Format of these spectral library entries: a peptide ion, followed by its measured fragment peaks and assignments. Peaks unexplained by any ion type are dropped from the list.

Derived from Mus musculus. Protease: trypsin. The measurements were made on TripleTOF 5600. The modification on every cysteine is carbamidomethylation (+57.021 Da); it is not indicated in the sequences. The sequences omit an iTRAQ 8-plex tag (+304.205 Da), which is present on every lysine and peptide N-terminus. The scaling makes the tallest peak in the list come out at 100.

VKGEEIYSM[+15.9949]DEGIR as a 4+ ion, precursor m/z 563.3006
peak 102.055 I=13 (imm(E))
peak 136.075 I=100 (imm(Y))
peak 158.093 I=9 (y1-NH3)
peak 175.119 I=41 (y1)
peak 305.210 I=33 (whole tag)
peak 328.201 I=13 (y3-NH3)
peak 345.227 I=46 (y3)
peak 376.284 I=17 (a1)
peak 404.277 I=35 (b1)
peak 456.250 I=20 (y4-H2O)
peak 474.260 I=27 (y4)
peak 589.294 I=34 (y5)
peak 736.327 I=10 (y6)
peak 823.363 I=17 (y7)
peak 836.572 I=23 (b2)
peak 893.594 I=20 (b3)
peak 1022.628 I=37 (b4)
peak 1123.688 I=38 (a5)
peak 1151.679 I=92 (b5)
peak 1264.779 I=17 (b6)
Certainty: 0.99

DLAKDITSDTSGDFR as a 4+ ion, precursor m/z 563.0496
peak 158.092 I=9 (y1-NH3)
peak 175.118 I=36 (y1)
peak 189.087 I=8 (TS internal)
peak 305.160 I=11 (y2-NH3)
peak 305.211 I=25 (whole tag)
peak 322.187 I=87 (y2)
peak 420.236 I=100 (b1)
peak 494.242 I=9 (y4)
peak 505.319 I=10 (a2)
peak 533.323 I=45 (b2)
peak 548.334 I=11 (KD internal)
peak 581.272 I=18 (y5)
peak 604.367 I=16 (b3)
peak 619.373 I=8 (AKD internal)
peak 682.324 I=18 (y6)
peak 797.343 I=10 (y7)
peak 866.365 I=9 (y8-H2O)
peak 884.368 I=18 (y8)
peak 985.430 I=14 (y9)
peak 1036.654 I=16 (b4)
peak 1151.687 I=52 (b5)
Certainty: 0.99

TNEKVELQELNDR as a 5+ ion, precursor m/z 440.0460
peak 102.055 I=31 (imm(E))
peak 158.094 I=23 (y1-NH3)
peak 175.119 I=100 (y1)
peak 273.120 I=18 (y2-NH3)
peak 290.150 I=21 (y2)
peak 371.191 I=15 (ELQ internal)
peak 387.161 I=29 (y3-NH3)
peak 404.190 I=92 (y3)
peak 406.255 I=15 (b1)
peak 502.292 I=15 (b2-H2O)
peak 517.274 I=57 (y4)
peak 520.311 I=23 (b2)
peak 541.327 I=23 (b4(2+))
peak 628.305 I=16 (y5-H2O)
peak 631.330 I=13 (b3-H2O)
peak 646.316 I=60 (y5)
peak 649.340 I=31 (b3)
peak 757.350 I=26 (y6-NH3)
peak 774.379 I=26 (y6)
peak 887.465 I=15 (y7)
peak 1063.615 I=20 (b4-H2O)
Certainty: 0.99

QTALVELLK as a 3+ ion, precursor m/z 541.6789
peak 102.056 I=3 (imm(E))
peak 215.139 I=7 (EL-CO internal)
peak 243.135 I=3 (EL internal)
peak 305.211 I=12 (whole tag)
peak 342.203 I=4 (LVE internal)
peak 405.273 I=5 (a1)
peak 433.268 I=43 (b1)
peak 451.316 I=76 (y1)
peak 506.319 I=4 (a2)
peak 516.309 I=10 (b2-H2O)
peak 534.316 I=29 (b2)
peak 564.400 I=45 (y2)
peak 577.356 I=9 (a3)
peak 587.347 I=9 (b3-H2O)
peak 588.326 I=4 (b3-NH3)
peak 605.354 I=92 (b3)
peak 677.481 I=18 (y3)
peak 718.437 I=100 (b4)
peak 788.516 I=4 (y4-H2O)
peak 789.508 I=3 (y4-NH3)
peak 806.531 I=10 (y4)
peak 817.506 I=32 (b5)
peak 905.590 I=3 (y5)
peak 946.546 I=51 (b6)
peak 1059.642 I=4 (b7)
Certainty: 0.99

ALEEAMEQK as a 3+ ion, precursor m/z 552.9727
peak 102.056 I=12 (imm(E))
peak 104.054 I=9 (imm(M))
peak 259.093 I=8 (EE internal)
peak 305.211 I=17 (whole tag)
peak 348.257 I=5 (a1)
peak 376.249 I=90 (b1)
peak 420.235 I=7 (y4(2+))
peak 451.318 I=52 (y1)
peak 461.340 I=13 (a2)
peak 489.333 I=57 (b2)
peak 561.361 I=11 (y2-H2O)
peak 562.347 I=28 (y2-NH3)
peak 579.372 I=19 (y2)
peak 590.379 I=9 (a3)
peak 618.375 I=74 (b3)
peak 690.411 I=9 (y3-H2O)
peak 708.419 I=11 (y3)
peak 719.419 I=13 (a4)
peak 747.420 I=100 (b4)
peak 790.457 I=6 (a5)
peak 800.442 I=4 (b5-H2O)
peak 818.453 I=68 (b5)
peak 839.446 I=5 (y4)
peak 949.494 I=7 (b6)
peak 1078.546 I=4 (b7)
Certainty: 0.99